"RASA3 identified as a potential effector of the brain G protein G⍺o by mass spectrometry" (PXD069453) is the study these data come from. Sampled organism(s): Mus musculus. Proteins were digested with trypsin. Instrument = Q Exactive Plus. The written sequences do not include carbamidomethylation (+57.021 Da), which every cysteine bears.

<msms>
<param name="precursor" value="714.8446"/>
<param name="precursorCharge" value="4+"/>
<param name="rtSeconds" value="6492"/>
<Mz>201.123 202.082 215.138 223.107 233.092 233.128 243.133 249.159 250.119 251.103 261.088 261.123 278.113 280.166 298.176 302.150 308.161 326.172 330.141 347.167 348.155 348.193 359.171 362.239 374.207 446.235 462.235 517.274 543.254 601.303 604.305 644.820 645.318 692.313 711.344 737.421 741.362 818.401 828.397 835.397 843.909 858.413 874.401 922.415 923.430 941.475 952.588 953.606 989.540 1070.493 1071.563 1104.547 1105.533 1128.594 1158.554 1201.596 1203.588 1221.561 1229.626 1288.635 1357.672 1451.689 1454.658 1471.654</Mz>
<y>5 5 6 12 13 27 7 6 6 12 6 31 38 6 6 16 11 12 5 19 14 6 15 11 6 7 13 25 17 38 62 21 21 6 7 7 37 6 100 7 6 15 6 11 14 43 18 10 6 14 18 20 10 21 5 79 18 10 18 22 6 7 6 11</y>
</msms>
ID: AIYNIDRPDM[Oxidation]ISYSPYISHSAVGDR
Probability correct: 0.99
Also possible: none
Molecular formula: C125H190N34O41S
Theoretical neutral mass: 2855.3548 Da
Precursor mass error: -1.9 ppm
Cleavages seen: 13 of 24
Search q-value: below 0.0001
Source protein: Actin-binding LIM protein 2 (Ablim2, Q8BL65)
Organism: Mus musculus
Precursor neutral mass: 2855.349 Da
Matched peaks: 201.12 = internal IS, 223.11 = internal SY-CO, 233.09 = internal SY-H2O, 233.13 = internal PY-CO, 250.12 = internal YN-CO, 251.10 = internal SY, 261.12 = internal PY, 278.11 = internal YN, 330.14 = y(3)-NH3, 347.17 = y(3), 348.16 = internal YSP, 348.19 = b(3), 374.21 = internal PYI, 446.24 = y(4), 462.24 = b(4), 517.27 = y(5), 601.30 = y(11)++, 604.31 = y(6), 644.82 = y(12)++, 645.32 = y(12)++ M+1, 741.36 = y(7), 828.40 = y(8), 941.48 = y(9), 1104.55 = y(10), 1201.60 = y(11), 1288.64 = y(12), 1451.69 = y(13)